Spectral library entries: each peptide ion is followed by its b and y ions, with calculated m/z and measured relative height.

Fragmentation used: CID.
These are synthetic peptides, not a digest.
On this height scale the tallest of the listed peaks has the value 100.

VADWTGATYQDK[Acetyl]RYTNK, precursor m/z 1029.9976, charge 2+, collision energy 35
mz 472.219 intensity 2.0 b4
mz 525.267 intensity 3.0 y4
mz 573.267 intensity 8.0 b5
mz 630.288 intensity 1.0 b6
mz 679.839 intensity 4.0 y10^2
mz 681.368 intensity 7.0 y5
mz 701.325 intensity 5.0 b7
mz 715.357 intensity 4.0 y11^2
mz 743.868 intensity 15.0 y12^2
mz 767.868 intensity 2.0 b13^2
mz 794.392 intensity 10.0 y13^2
mz 802.373 intensity 5.0 b8
mz 851.473 intensity 62.0 y6
mz 887.431 intensity 100.0 y14^2
mz 944.945 intensity 20.0 y15^2
mz 956.945 intensity 6.0 b16^2
mz 965.436 intensity 29.0 b9
mz 966.500 intensity 23.0 y7
mz 980.463 intensity 10.0 y16^2
mz 1093.495 intensity 5.0 b10
mz 1094.559 intensity 16.0 y8
mz 1208.522 intensity 13.0 b11
mz 1257.622 intensity 22.0 y9
mz 1358.670 intensity 31.0 y10
mz 1429.707 intensity 13.0 y11
mz 1486.729 intensity 27.0 y12
mz 1534.729 intensity 11.0 b13
mz 1587.776 intensity 17.0 y13
mz 1697.792 intensity 4.0 b14
mz 1798.839 intensity 7.0 b15

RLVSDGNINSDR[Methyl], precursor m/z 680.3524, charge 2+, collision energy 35
mz 270.192 intensity 2.0 b2
mz 304.162 intensity 1.0 y2
mz 369.261 intensity 3.0 b3
mz 391.194 intensity 2.0 y3
mz 428.238 intensity 1.0 b8^2
mz 456.293 intensity 3.0 b4
mz 505.237 intensity 3.0 y4
mz 571.320 intensity 100.0 b5
mz 586.289 intensity 1.0 b11^2
mz 618.321 intensity 6.0 y5
mz 628.341 intensity 2.0 b6
mz 732.363 intensity 1.0 y6
mz 742.384 intensity 5.0 b7
mz 789.385 intensity 99.0 y7
mz 855.468 intensity 8.0 b8
mz 904.412 intensity 2.0 y8
mz 969.511 intensity 7.0 b9
mz 991.444 intensity 5.0 y9
mz 1056.543 intensity 2.0 b10
mz 1090.512 intensity 6.0 y10
mz 1171.570 intensity 56.0 b11
mz 1203.596 intensity 8.0 y11

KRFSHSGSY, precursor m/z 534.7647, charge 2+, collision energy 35
mz 182.081 intensity 10.6 y1
mz 269.113 intensity 18.2 y2
mz 285.203 intensity 6.1 b2
mz 319.132 intensity 3.0 y6^2
mz 326.135 intensity 3.0 y3
mz 328.685 intensity 7.6 b5^2
mz 372.201 intensity 19.7 b6^2
mz 400.712 intensity 36.4 b7^2
mz 413.167 intensity 13.6 y4
mz 432.272 intensity 3.0 b3
mz 444.228 intensity 100.0 b8^2
mz 470.717 intensity 9.1 y8^2
mz 519.304 intensity 12.1 b4
mz 550.226 intensity 7.6 y5
mz 637.258 intensity 4.5 y6
mz 656.363 intensity 57.6 b5
mz 743.395 intensity 10.6 b6
mz 784.326 intensity 12.1 y7
mz 800.416 intensity 9.1 b7
mz 940.427 intensity 6.1 y8

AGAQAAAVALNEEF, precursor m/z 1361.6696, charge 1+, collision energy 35
mz 541.273 intensity 2.0 b7
mz 640.341 intensity 43.0 b8
mz 651.298 intensity 5.0 y5
mz 711.378 intensity 37.0 b9
mz 722.336 intensity 4.0 y6
mz 821.404 intensity 15.0 y7
mz 824.462 intensity 47.0 b10
mz 892.441 intensity 11.0 y8
mz 938.505 intensity 9.0 b11
mz 963.478 intensity 5.0 y9
mz 1034.515 intensity 6.0 y10
mz 1067.548 intensity 71.0 b12
mz 1162.574 intensity 10.0 y11
mz 1196.591 intensity 100.0 b13

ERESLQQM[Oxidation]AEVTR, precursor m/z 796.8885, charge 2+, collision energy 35
mz 276.167 intensity 2.0 y2
mz 286.151 intensity 4.0 b2
mz 375.235 intensity 23.0 y3
mz 415.194 intensity 6.0 b3
mz 502.226 intensity 3.0 b4
mz 504.278 intensity 6.0 y4
mz 545.253 intensity 1.0 b9^2
mz 575.315 intensity 12.0 y5
mz 609.775 intensity 3.0 b10^2
mz 615.310 intensity 4.0 b5
mz 659.309 intensity 3.0 b11^2
mz 709.833 intensity 3.0 b12^2
mz 722.350 intensity 39.0 y6
mz 732.367 intensity 100.0 y12^2
mz 743.368 intensity 16.0 b6
mz 850.409 intensity 6.0 y7
mz 871.427 intensity 6.0 b7
mz 978.467 intensity 6.0 y8
mz 1018.462 intensity 3.0 b8
mz 1089.499 intensity 5.0 b9
mz 1091.551 intensity 3.0 y9
mz 1178.583 intensity 13.0 y10
mz 1218.542 intensity 19.0 b10
mz 1307.626 intensity 9.0 y11
mz 1317.610 intensity 5.0 b11
mz 1418.658 intensity 8.0 b12

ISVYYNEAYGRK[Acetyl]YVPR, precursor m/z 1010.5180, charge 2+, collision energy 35
mz 300.192 intensity 1.0 b3
mz 371.240 intensity 12.0 y3
mz 463.255 intensity 2.0 b4
mz 534.303 intensity 34.0 y4
mz 540.801 intensity 2.0 y8^2
mz 576.320 intensity 80.0 y9^2
mz 626.318 intensity 1.0 b5
mz 640.841 intensity 12.0 y10^2
mz 658.817 intensity 1.0 b11^2
mz 697.862 intensity 9.0 y11^2
mz 704.409 intensity 50.0 y5
mz 740.361 intensity 5.0 b6
mz 743.870 intensity 4.0 b12^2
mz 779.394 intensity 20.0 y12^2
mz 825.402 intensity 6.0 b13^2
mz 860.510 intensity 27.0 y6
mz 869.404 intensity 4.0 b7
mz 910.460 intensity 27.0 y14^2
mz 917.532 intensity 15.0 y7
mz 923.462 intensity 4.0 b15^2
mz 940.441 intensity 2.0 b8
mz 953.976 intensity 14.0 y15^2
mz 1080.595 intensity 6.0 y8
mz 1103.504 intensity 2.0 b9
mz 1151.632 intensity 27.0 y9
mz 1160.526 intensity 2.0 b10
mz 1280.675 intensity 5.0 y10
mz 1316.627 intensity 36.0 b11
mz 1394.718 intensity 9.0 y11
mz 1486.733 intensity 16.0 b12
mz 1557.781 intensity 8.0 y12
mz 1649.796 intensity 24.0 b13
mz 1720.844 intensity 39.0 y13
mz 1748.864 intensity 100.0 b14
mz 1845.917 intensity 16.0 b15

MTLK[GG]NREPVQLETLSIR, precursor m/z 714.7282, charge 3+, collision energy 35
mz 233.095 intensity 4.0 b2
mz 244.663 intensity 2.0 y4^2
mz 288.203 intensity 5.0 y2
mz 346.180 intensity 3.0 b3
mz 359.708 intensity 2.0 y6^2
mz 375.235 intensity 22.0 y3
mz 416.250 intensity 1.0 y7^2
mz 429.734 intensity 9.0 b6^2
mz 480.280 intensity 9.0 y8^2
mz 488.319 intensity 17.0 y4
mz 494.256 intensity 19.0 b7^2
mz 542.782 intensity 3.0 b8^2
mz 578.340 intensity 31.0 y10^2
mz 588.317 intensity 17.0 b4
mz 589.367 intensity 60.0 y5
mz 592.316 intensity 55.0 b9^2
mz 642.862 intensity 18.0 y11^2
mz 656.346 intensity 70.0 b10^2
mz 718.409 intensity 11.0 y6
mz 720.912 intensity 4.0 y12^2
mz 777.934 intensity 87.0 y13^2
mz 827.933 intensity 7.0 b13^2
mz 831.493 intensity 67.0 y7
mz 858.461 intensity 100.0 b6
mz 884.475 intensity 29.0 b14^2
mz 899.003 intensity 26.0 y14^2
mz 927.991 intensity 8.0 b15^2
mz 955.545 intensity 78.0 y15^2
mz 959.552 intensity 77.0 y8
mz 984.533 intensity 7.0 b16^2
mz 987.504 intensity 31.0 b7
mz 1006.068 intensity 27.0 y16^2
mz 1058.620 intensity 6.0 y9
mz 1155.673 intensity 14.0 y10
mz 1183.625 intensity 12.0 b9
mz 1284.716 intensity 3.0 y11
mz 1311.684 intensity 2.0 b10

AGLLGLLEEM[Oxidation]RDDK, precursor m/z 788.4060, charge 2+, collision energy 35
mz 242.150 intensity 9.0 b3
mz 262.140 intensity 34.0 y2
mz 355.234 intensity 6.0 b4
mz 377.167 intensity 7.0 y3
mz 412.255 intensity 21.0 b5
mz 469.698 intensity 1.0 y7^2
mz 525.340 intensity 31.0 b6
mz 526.240 intensity 9.0 y8^2
mz 533.268 intensity 15.0 y4
mz 582.782 intensity 3.0 y9^2
mz 600.326 intensity 4.0 b11^2
mz 611.293 intensity 38.0 y10^2
mz 638.424 intensity 21.0 b7
mz 657.840 intensity 2.0 b12^2
mz 667.835 intensity 42.0 y11^2
mz 680.303 intensity 29.0 y5
mz 715.353 intensity 15.0 b13^2
mz 724.377 intensity 28.0 y12^2
mz 752.887 intensity 13.0 y13^2
mz 767.466 intensity 20.0 b8
mz 809.346 intensity 34.0 y6
mz 896.509 intensity 17.0 b9
mz 938.388 intensity 66.0 y7
mz 1043.544 intensity 7.0 b10
mz 1051.472 intensity 80.0 y8
mz 1164.557 intensity 19.0 y9
mz 1199.645 intensity 11.0 b11
mz 1221.578 intensity 47.0 y10
mz 1314.672 intensity 100.0 b12
mz 1334.662 intensity 3.0 y11
mz 1429.699 intensity 38.0 b13
mz 1447.746 intensity 13.0 y12

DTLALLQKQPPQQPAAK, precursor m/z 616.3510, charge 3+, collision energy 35
mz 217.082 intensity 3.0 b2
mz 218.150 intensity 1.0 y2
mz 330.166 intensity 5.0 b3
mz 370.208 intensity 7.0 y7^2
mz 386.240 intensity 5.0 y4
mz 401.203 intensity 12.0 b4
mz 418.735 intensity 100.0 y8^2
mz 442.266 intensity 11.0 b8^2
mz 482.764 intensity 7.0 y9^2
mz 506.295 intensity 47.0 b9^2
mz 514.287 intensity 18.0 b5
mz 546.812 intensity 10.0 y10^2
mz 554.822 intensity 18.0 b10^2
mz 603.348 intensity 7.0 b11^2
mz 610.841 intensity 1.0 y11^2
mz 627.371 intensity 10.0 b6
mz 642.357 intensity 3.0 y6
mz 667.377 intensity 31.0 b12^2
mz 723.925 intensity 36.0 y13^2
mz 731.407 intensity 9.0 b13^2
mz 739.410 intensity 24.0 y7
mz 755.430 intensity 10.0 b7
mz 759.444 intensity 23.0 y14^2
mz 779.933 intensity 3.0 b14^2
mz 815.452 intensity 21.0 b15^2
mz 836.462 intensity 65.0 y8
mz 850.970 intensity 8.0 b16^2
mz 866.509 intensity 3.0 y16^2
mz 883.525 intensity 7.0 b8
mz 1011.583 intensity 43.0 b9

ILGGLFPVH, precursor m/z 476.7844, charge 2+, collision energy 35
mz 227.175 intensity 24.0 b2
mz 284.197 intensity 3.0 b3
mz 341.218 intensity 5.0 b4
mz 352.198 intensity 6.0 y3
mz 363.700 intensity 6.0 y7^2
mz 420.242 intensity 5.0 y8^2
mz 454.302 intensity 100.0 b5
mz 499.266 intensity 20.0 y4
mz 601.371 intensity 4.0 b6
mz 612.350 intensity 4.0 y5
mz 669.372 intensity 4.0 y6
mz 726.393 intensity 49.0 y7
mz 839.477 intensity 2.0 y8

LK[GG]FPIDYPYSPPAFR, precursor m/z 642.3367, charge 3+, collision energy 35
mz 294.169 intensity 6.0 y5^2
mz 337.685 intensity 4.0 y6^2
mz 356.229 intensity 4.0 b2
mz 414.734 intensity 1.0 b6^2
mz 467.743 intensity 100.0 y8^2
mz 490.277 intensity 7.0 y4
mz 496.266 intensity 18.0 b7^2
mz 503.298 intensity 6.0 b3
mz 544.792 intensity 18.0 b8^2
mz 549.274 intensity 15.0 y9^2
mz 587.330 intensity 44.0 y5
mz 600.350 intensity 1.0 b4
mz 606.788 intensity 2.0 y10^2
mz 626.324 intensity 12.0 b9^2
mz 669.840 intensity 41.0 b10^2
mz 674.362 intensity 33.0 y6
mz 711.856 intensity 5.0 y12^2
mz 713.434 intensity 4.0 b5
mz 718.366 intensity 2.0 b11^2
mz 785.390 intensity 7.0 y13^2
mz 828.461 intensity 17.0 b6
mz 837.425 intensity 18.0 y7
mz 875.946 intensity 2.0 b14^2
mz 934.478 intensity 19.0 y8
mz 991.525 intensity 41.0 b7
mz 1097.542 intensity 1.0 y9
mz 1251.641 intensity 1.0 b9
mz 1338.673 intensity 2.0 b10

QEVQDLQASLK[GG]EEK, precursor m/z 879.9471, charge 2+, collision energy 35
mz 258.108 intensity 4.0 b2
mz 276.155 intensity 7.0 y2
mz 357.177 intensity 17.0 b3
mz 405.198 intensity 20.0 y3
mz 459.748 intensity 2.0 y7^2
mz 485.235 intensity 7.0 b4
mz 523.777 intensity 2.0 y8^2
mz 580.320 intensity 2.0 y9^2
mz 600.262 intensity 10.0 b5
mz 637.833 intensity 4.0 y10^2
mz 647.336 intensity 44.0 y4
mz 677.852 intensity 4.0 b11^2
mz 701.862 intensity 21.0 y11^2
mz 713.346 intensity 9.0 b6
mz 742.373 intensity 7.0 b12^2
mz 751.396 intensity 38.0 y12^2
mz 760.420 intensity 24.0 y5
mz 806.894 intensity 13.0 b13^2
mz 815.918 intensity 12.0 y13^2
mz 841.405 intensity 16.0 b7
mz 847.452 intensity 88.0 y6
mz 912.442 intensity 7.0 b8
mz 918.489 intensity 100.0 y7
mz 999.474 intensity 3.0 b9
mz 1046.548 intensity 86.0 y8
mz 1112.558 intensity 5.0 b10
mz 1159.632 intensity 50.0 y9
mz 1274.659 intensity 38.0 y10
mz 1354.696 intensity 10.0 b11
mz 1402.717 intensity 20.0 y11
mz 1483.739 intensity 6.0 b12
mz 1501.786 intensity 9.0 y12
mz 1612.781 intensity 3.0 b13